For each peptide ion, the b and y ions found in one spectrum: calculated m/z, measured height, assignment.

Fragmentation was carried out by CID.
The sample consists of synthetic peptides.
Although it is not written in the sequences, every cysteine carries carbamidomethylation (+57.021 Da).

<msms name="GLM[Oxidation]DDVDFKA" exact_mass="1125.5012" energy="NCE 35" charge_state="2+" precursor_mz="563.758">
<x>171.113 218.150 290.160 318.148 365.218 405.187 433.175 478.705 480.245 519.234 535.247 548.202 579.314 647.271 694.341 762.297 809.368 909.366 956.403 1037.461</x>
<int>265 1989 10 1135 2830 17 507 10000 2917 2084 445 923 735 3914 735 2224 4888 5571 3130 95</int>
<assignment>"b(2)+" "y(2)+" "y(5)++" "b(3)+" "y(3)+" "y(7)++" "b(4)+" "y(8)++" "y(4)+" "b(9)++" "y(9)++" "b(5)+" "y(5)+" "b(6)+" "y(6)+" "b(7)+" "y(7)+" "b(8)+" "y(8)+" "b(9)+"</assignment>
</msms>

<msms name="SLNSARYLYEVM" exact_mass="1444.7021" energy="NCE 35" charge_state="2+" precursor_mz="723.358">
<x>249.127 315.166 315.172 378.169 402.198 473.235 487.244 534.777 541.233 566.279 599.299 623.300 629.337 648.833 654.317 679.842 792.400 817.380 905.484 973.481 1044.518 1068.547 1131.550 1197.590 1245.593 1296.658</x>
<int>546 83 83 294 45 55 9 448 1160 99 6079 190 381 10000 170 23 242 209 2301 233 102 1498 150 2607 110 268</int>
<assignment>"y(2)+" "b(3)+" "b(6)++" "y(3)+" "b(4)+" "b(5)+" "y(7)++" "b(9)++" "y(4)+" "y(9)++" "b(10)++" "y(10)++" "b(6)+" "b(11)++" "y(5)+" "y(11)++" "b(7)+" "y(6)+" "b(8)+" "y(7)+" "y(8)+" "b(9)+" "y(9)+" "b(10)+" "y(10)+" "b(11)+"</assignment>
</msms>

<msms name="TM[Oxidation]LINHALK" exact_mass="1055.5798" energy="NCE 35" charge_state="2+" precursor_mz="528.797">
<x>249.090 260.197 331.234 348.214 362.174 399.202 404.756 455.744 468.293 475.258 478.273 582.336 589.301 695.420 726.360 797.397 808.504 910.482 955.539</x>
<int>5234 711 729 63 4087 610 995 1229 1245 1478 2301 3701 354 4822 579 1166 10000 2822 80</int>
<assignment>"b(2)+" "y(2)+" "y(3)+" "y(6)++" "b(3)+" "b(7)++" "y(7)++" "b(8)++" "y(4)+" "b(4)+" "y(8)++" "y(5)+" "b(5)+" "y(6)+" "b(6)+" "b(7)+" "y(7)+" "b(8)+" "y(8)+"</assignment>
</msms>

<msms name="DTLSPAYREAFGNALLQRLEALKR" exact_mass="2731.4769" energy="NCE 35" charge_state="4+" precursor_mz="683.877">
<x>206.131 217.082 243.825 244.171 295.859 303.214 330.166 365.235 376.240 413.935 417.198 437.614 443.285 452.730 475.628 487.335 507.314 514.251 517.251 543.658 552.770 563.856 567.337 585.288 610.351 616.378 620.398 626.304 655.917 668.681 706.376 711.836 712.938 729.462 740.418 741.449 747.355 748.351 749.390 773.069 810.764 814.983 839.475 850.502 853.462 860.439 904.452 915.023 924.468 993.074 1002.518 1033.495 1074.605 1104.532 1110.124 1123.582 1126.705 1159.100 1215.642 1239.790 1251.600 1308.622 1310.827 1493.702</x>
<int>1 134 5 5 2 7 94 3 5 18 398 4 14 16 22 42 60 6 10 205 82 179 37 22 16 39 280 100 156 163 9 22 168 21 132 485 57 88 23 10000 11 460 35 35 8 18 11 52 7 3 7 9 2 33 1 7 1 4 13 1 7 4 3 1</int>
<assignment>"y(5)+++" "b(2)+" "y(6)+++" "y(4)++" "y(7)+++" "y(2)+" "b(3)+" "y(6)++" "y(9)+++" "y(10)+++" "b(4)+" "y(11)+++" "y(7)++" "b(8)++" "y(12)+++" "y(4)+" "y(8)++" "b(5)+" "b(9)++" "y(14)+++" "b(10)++" "y(9)++" "y(15)+++" "b(6)+" "y(16)+++" "y(5)+" "y(10)++" "b(11)++" "y(11)++" "b(18)+++" "b(19)+++" "b(13)++" "y(12)++" "y(6)+" "y(19)+++" "y(13)++" "b(14)++" "b(7)+" "b(20)+++" "b(21)+++" "b(22)+++" "y(14)++" "y(22)+++" "y(15)++" "b(23)+++" "b(16)++" "b(8)+" "y(16)++" "b(17)++" "y(17)++" "b(18)++" "b(9)+" "y(18)++" "b(10)+" "y(19)++" "b(20)++" "y(9)+" "b(21)++" "b(22)++" "y(10)+" "b(11)+" "b(12)+" "y(11)+" "b(14)+"</assignment>
</msms>

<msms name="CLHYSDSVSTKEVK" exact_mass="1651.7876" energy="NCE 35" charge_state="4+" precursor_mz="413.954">
<x>147.113 168.444 188.116 202.127 206.094 231.138 246.181 252.163 264.160 274.122 287.626 293.171 302.687 331.142 331.513 346.203 360.524 375.224 388.655 426.864 432.171 439.253 460.565 469.878 481.705 496.767 498.260 503.319 525.221 540.283 574.244 604.366 621.814 639.793 661.276 690.344 691.398 704.314 776.303 790.467 863.335 877.499 962.404 1049.436 1079.558 1150.483</x>
<int>1176 47 93 182 715 245 8540 332 242 881 864 536 786 1833 1833 4592 1055 1208 2291 360 1428 5146 4731 5376 1265 4573 4646 2231 792 10000 410 957 2759 412 327 230 2062 958 375 153 1350 59 165 65 19 60</int>
<assignment>"y(1)+" "y(4)+++" "y(3)++" "y(5)+++" "b(3)++" "y(6)+++" "y(2)+" "y(4)++" "y(7)+++" "b(2)+" "b(4)++" "y(8)+++" "y(5)++" "b(5)++" "y(9)+++" "y(6)++" "y(10)+++" "y(3)+" "b(6)++" "b(11)+++" "b(7)++" "y(8)++" "y(12)+++" "b(12)+++" "b(8)++" "y(9)++" "y(13)+++" "y(4)+" "b(9)++" "y(10)++" "b(4)+" "y(5)+" "y(11)++" "b(11)++" "b(5)+" "y(12)++" "y(6)+" "b(12)++" "b(6)+" "y(7)+" "b(7)+" "y(8)+" "b(8)+" "b(9)+" "y(10)+" "b(10)+"</assignment>
</msms>

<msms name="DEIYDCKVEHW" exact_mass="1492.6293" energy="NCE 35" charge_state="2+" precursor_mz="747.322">
<x>245.077 342.156 349.685 358.161 429.700 462.692 471.199 487.213 512.226 521.224 568.745 570.267 625.287 636.251 645.277 689.808 698.362 796.282 858.393 924.377 973.420 1023.445 1136.483 1152.488 1249.567 1289.547 1378.610</x>
<int>2952 2147 12 2227 706 69 919 432 39 576 3376 1748 8394 1514 10000 3042 1711 740 4260 507 4529 1307 5381 3423 617 1047 9</int>
<assignment>"b(2)+" "y(2)+" "y(5)++" "b(3)+" "y(6)++" "b(7)++" "y(3)+" "y(7)++" "b(8)++" "b(4)+" "y(8)++" "y(4)+" "y(9)++" "b(5)+" "b(10)++" "y(10)++" "y(5)+" "b(6)+" "y(6)+" "b(7)+" "y(7)+" "b(8)+" "y(8)+" "b(9)+" "y(9)+" "b(10)+" "y(10)+"</assignment>
</msms>

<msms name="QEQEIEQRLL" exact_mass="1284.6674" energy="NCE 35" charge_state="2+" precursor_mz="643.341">
<x>245.186 258.108 386.167 386.240 401.287 514.790 515.210 521.252 529.346 577.794 579.312 628.294 658.388 757.336 771.472 885.395 900.515 1028.573 1041.496 1154.580 1157.616</x>
<int>577 1405 552 552 3264 1215 1215 3640 4778 9985 461 1516 10000 851 3010 455 1882 1801 747 13 73</int>
<assignment>"y(2)+" "b(2)+" "b(3)+" "y(6)++" "y(3)+" "y(8)++" "b(4)+" "b(8)++" "y(4)+" "b(9)++" "y(9)++" "b(5)+" "y(5)+" "b(6)+" "y(6)+" "b(7)+" "y(7)+" "y(8)+" "b(8)+" "b(9)+" "y(9)+"</assignment>
</msms>

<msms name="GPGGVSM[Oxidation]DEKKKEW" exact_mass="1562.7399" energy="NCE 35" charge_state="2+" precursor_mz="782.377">
<x>269.124 334.140 368.193 462.235 487.716 551.763 590.330 598.784 615.811 648.319 676.829 680.332 705.340 717.287 718.425 846.330 847.467 962.494 974.425 1102.520 1109.530 1196.562 1230.615 1295.630 1409.673</x>
<int>279 403 1153 1614 61 452 1836 334 3977 4131 2179 10000 4365 1765 3115 624 2815 1051 1315 2056 443 2227 737 406 364</int>
<assignment>"b(4)+" "y(2)+" "b(5)+" "y(3)+" "b(10)++" "b(11)++" "y(4)+" "y(9)++" "b(12)++" "y(10)++" "y(11)++" "b(13)++" "y(12)++" "b(8)+" "y(5)+" "b(9)+" "y(6)+" "y(7)+" "b(10)+" "b(11)+" "y(8)+" "y(9)+" "b(12)+" "y(10)+" "y(12)+"</assignment>
</msms>

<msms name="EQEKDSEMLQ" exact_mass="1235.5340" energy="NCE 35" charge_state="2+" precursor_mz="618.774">
<x>258.108 260.160 359.156 387.151 391.201 423.677 489.198 490.224 515.246 520.244 545.740 554.253 607.276 630.273 717.305 722.303 846.348 850.398 977.388 979.440 1090.472 1107.499</x>
<int>514 6455 92 191 4106 214 617 414 317 1531 2307 1125 984 384 950 1221 1652 1859 2854 2423 10000 38</int>
<assignment>"b(2)+" "y(2)+" "b(6)++" "b(3)+" "y(3)+" "b(7)++" "b(8)++" "y(8)++" "b(4)+" "y(4)+" "b(9)++" "y(9)++" "y(5)+" "b(5)+" "b(6)+" "y(6)+" "b(7)+" "y(7)+" "b(8)+" "y(8)+" "b(9)+" "y(9)+"</assignment>
</msms>

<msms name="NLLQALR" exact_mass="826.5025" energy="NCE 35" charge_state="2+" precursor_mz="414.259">
<x>175.119 228.134 244.153 288.203 300.695 341.218 357.237 359.240 469.277 487.299 540.314 600.383 653.398 713.467</x>
<int>321 3821 60 421 217 2395 413 1080 428 4387 253 10000 313 58</int>
<assignment>"y(1)+" "b(2)+" "y(4)++" "y(2)+" "y(5)++" "b(3)+" "y(6)++" "y(3)+" "b(4)+" "y(4)+" "b(5)+" "y(5)+" "b(6)+" "y(6)+"</assignment>
</msms>

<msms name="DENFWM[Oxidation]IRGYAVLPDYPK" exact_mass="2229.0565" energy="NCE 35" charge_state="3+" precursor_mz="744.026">
<x>244.166 245.077 310.158 359.120 366.700 407.229 416.234 506.188 522.256 533.284 554.748 583.258 619.309 639.846 664.790 692.267 696.388 700.309 732.393 749.843 769.905 806.385 831.461 839.303 854.911 862.945 902.498 912.425 936.479 952.387 993.501 993.956 1042.483 1058.022 1065.562 1108.488 1122.583 1165.510 1278.684 1328.573 1391.768 1498.678 1611.762</x>
<int>570 495 323 632 263 349 290 1224 483 674 482 423 4814 2286 1973 2191 1892 6270 10000 863 2317 1821 3018 598 1085 6719 1819 437 2603 976 4380 4380 885 270 505 273 757 302 124 33 60 45 33</int>
<assignment>"y(2)+" "b(2)+" "y(5)++" "b(3)+" "y(6)++" "y(3)+" "y(7)++" "b(4)+" "y(4)+" "y(9)++" "b(8)++" "b(9)++" "y(5)+" "y(11)++" "b(10)++" "b(5)+" "y(12)++" "b(11)++" "y(6)+" "b(12)++" "y(13)++" "b(13)++" "y(7)+" "b(6)+" "b(14)++" "y(14)++" "y(8)+" "b(15)++" "y(15)++" "b(7)+" "y(16)++" "b(16)++" "b(17)++" "y(17)++" "y(9)+" "b(8)+" "y(10)+" "b(9)+" "y(11)+" "b(10)+" "y(12)+" "b(12)+" "b(13)+"</assignment>
</msms>

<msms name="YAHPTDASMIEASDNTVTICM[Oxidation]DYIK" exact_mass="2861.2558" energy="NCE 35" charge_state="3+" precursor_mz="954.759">
<x>269.647 343.151 343.165 372.167 422.185 423.180 423.260 469.219 479.722 487.705 530.246 538.287 544.247 570.267 608.769 630.304 644.287 685.294 685.323 687.326 687.803 745.317 756.331 788.355 802.338 823.874 845.353 852.862 888.395 902.396 944.937 958.437 974.404 1009.462 1010.457 1053.973 1059.485 1087.488 1089.478 1089.492 1158.553 1162.995 1197.529 1216.530 1246.056 1259.601 1287.567 1302.040 1350.104 1358.582 1373.644 1374.599 1488.671 1489.626 1575.703 1603.669 1646.740 1704.717 1775.783 1803.785 1904.833</x>
<int>30 94 94 197 41 479 479 102 154 167 376 514 276 141 684 331 826 1412 1412 395 395 623 419 528 1195 338 10000 2408 1025 4326 1166 293 758 3743 820 302 8408 992 875 875 2671 628 80 1295 228 721 541 1234 1190 3184 386 441 289 713 155 164 133 120 68 99 13</int>
<assignment>"y(4)++" "b(6)++" "y(5)++" "b(3)+" "b(8)++" "y(6)++" "y(3)+" "b(4)+" "y(7)++" "b(9)++" "y(8)++" "y(4)+" "b(10)++" "b(5)+" "b(11)++" "y(10)++" "b(12)++" "b(6)+" "y(5)+" "y(11)++" "b(13)++" "b(14)++" "b(7)+" "y(13)++" "b(15)++" "y(14)++" "y(6)+" "b(16)++" "y(15)++" "b(17)++" "y(16)++" "y(7)+" "b(9)+" "b(19)++" "y(17)++" "y(18)++" "y(8)+" "b(10)+" "b(20)++" "y(19)++" "y(9)+" "b(21)++" "y(21)++" "b(11)+" "y(22)++" "y(10)+" "b(12)+" "b(23)++" "y(24)++" "b(24)++" "y(11)+" "b(13)+" "y(12)+" "b(14)+" "y(13)+" "b(15)+" "y(14)+" "b(16)+" "y(15)+" "b(17)+" "b(18)+"</assignment>
</msms>

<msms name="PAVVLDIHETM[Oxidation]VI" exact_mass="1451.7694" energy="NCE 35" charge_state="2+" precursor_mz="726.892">
<x>231.170 268.166 367.234 373.181 378.206 423.248 479.253 480.318 487.237 538.293 593.313 595.345 608.296 611.810 642.847 661.345 678.366 708.429 745.355 845.488 858.439 973.466 974.531 1075.578 1086.550 1185.618 1222.614 1284.687 1321.682 1355.724</x>
<int>149 500 577 14 142 53 110 475 37 234 123 1613 124 10000 94 5479 85 1062 707 335 600 903 775 483 974 645 1262 278 165 29</int>
<assignment>"y(2)+" "b(3)+" "b(4)+" "y(6)++" "y(3)+" "b(8)++" "y(4)+" "b(5)+" "y(8)++" "b(10)++" "y(10)++" "b(6)+" "y(5)+" "b(11)++" "y(11)++" "b(12)++" "y(12)++" "b(7)+" "y(6)+" "b(8)+" "y(7)+" "y(8)+" "b(9)+" "b(10)+" "y(9)+" "y(10)+" "b(11)+" "y(11)+" "b(12)+" "y(12)+"</assignment>
</msms>